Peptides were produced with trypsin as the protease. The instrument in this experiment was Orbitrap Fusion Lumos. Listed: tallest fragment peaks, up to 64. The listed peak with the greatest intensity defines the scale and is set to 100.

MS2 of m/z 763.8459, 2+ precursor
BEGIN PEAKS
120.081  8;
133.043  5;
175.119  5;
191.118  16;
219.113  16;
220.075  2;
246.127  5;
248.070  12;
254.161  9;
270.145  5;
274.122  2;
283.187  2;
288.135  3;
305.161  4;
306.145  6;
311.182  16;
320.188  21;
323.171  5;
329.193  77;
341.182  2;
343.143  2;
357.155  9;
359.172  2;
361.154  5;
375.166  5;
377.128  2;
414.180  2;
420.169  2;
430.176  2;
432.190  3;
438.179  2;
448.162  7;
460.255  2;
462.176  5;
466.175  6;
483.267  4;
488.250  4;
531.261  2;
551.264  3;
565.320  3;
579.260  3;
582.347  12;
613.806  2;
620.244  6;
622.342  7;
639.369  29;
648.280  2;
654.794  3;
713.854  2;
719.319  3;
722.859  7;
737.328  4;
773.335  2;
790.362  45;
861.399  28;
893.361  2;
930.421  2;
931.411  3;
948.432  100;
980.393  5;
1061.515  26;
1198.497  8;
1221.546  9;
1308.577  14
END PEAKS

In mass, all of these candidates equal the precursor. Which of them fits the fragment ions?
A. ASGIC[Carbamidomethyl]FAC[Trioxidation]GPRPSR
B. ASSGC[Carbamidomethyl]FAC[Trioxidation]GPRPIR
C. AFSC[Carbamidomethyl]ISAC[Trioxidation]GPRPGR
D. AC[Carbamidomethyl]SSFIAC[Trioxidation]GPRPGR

AFSC[Carbamidomethyl]ISAC[Trioxidation]GPRPGR, listed as C.

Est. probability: 0.90
Ions assigned: 175.119 -> y1, 329.193 -> y3, 582.347 -> y5, 639.369 -> y6, 790.362 -> y7, 861.399 -> y8, 948.432 -> y9, 1061.515 -> y10, 531.261 -> y10^2+, 1221.546 -> y11, 1308.577 -> y12, 654.794 -> y12^2+, 219.113 -> b2, 306.145 -> b3, 466.175 -> b4, 579.260 -> b5, 737.328 -> b7, 1198.497 -> b11, 648.280 -> b12^2+, 311.182 -> y3-H2O, 565.320 -> y5-NH3, 622.342 -> y6-NH3, 773.335 -> y7-NH3, 930.421 -> y9-H2O, 931.411 -> y9-NH3, 288.135 -> b3-H2O, 448.162 -> b4-H2O, 719.319 -> b7-H2O, 191.118 -> a2, 438.179 -> a4, 551.264 -> a5, 220.075 -> int(SC[Carbamidomethyl]-CO), 246.127 -> int(C[Carbamidomethyl]I-CO), 248.070 -> int(SC[Carbamidomethyl]), 254.161 -> int(PR), 274.122 -> int(C[Carbamidomethyl]I), 343.143 -> int(SC[Carbamidomethyl]I-H2O), 361.154 -> int(SC[Carbamidomethyl]I), 432.190 -> int(C[Carbamidomethyl]ISA), 462.176 -> int(C[Trioxidation]GPR), 120.081 -> imm(F), 133.043 -> imm(C(cam))